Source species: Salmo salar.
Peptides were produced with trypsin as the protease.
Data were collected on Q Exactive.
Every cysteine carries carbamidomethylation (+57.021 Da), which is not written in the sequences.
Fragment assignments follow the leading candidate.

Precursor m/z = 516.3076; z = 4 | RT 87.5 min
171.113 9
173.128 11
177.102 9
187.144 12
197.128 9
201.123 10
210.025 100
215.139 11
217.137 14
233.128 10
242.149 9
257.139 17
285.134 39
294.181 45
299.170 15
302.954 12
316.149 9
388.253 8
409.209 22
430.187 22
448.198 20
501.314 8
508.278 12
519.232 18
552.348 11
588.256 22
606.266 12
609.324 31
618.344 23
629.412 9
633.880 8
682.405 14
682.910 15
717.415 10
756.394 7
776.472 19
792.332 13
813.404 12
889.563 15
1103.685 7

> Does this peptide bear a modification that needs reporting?
No modifications to list.

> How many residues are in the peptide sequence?
18 residues long.

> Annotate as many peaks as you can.
501.314 y4; 629.412 y5 +K; 776.472 y6 +F; 889.563 y7 +L; 1103.685 y9 +TI; 552.348 y9++; 633.880 y10++ +Y; 682.405 y11++ +P; 171.113 b2 +GI; 299.170 b3 +Q; 717.415 y12-NH3++; 682.910 y11++ isotope

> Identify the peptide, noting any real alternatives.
{"GIQIVTSPYTILFKRTPK": "99%"}
Likely co-fragmented peptide: HFYASEGFTVDFK/3 at m/z 516.58, with 285.134 b2; 294.181 y2; 409.209 y3; 448.198 b3; 508.278 y4; 519.232 b4; 606.266 b5; 609.324 y5; 756.394 y6; 792.332 b7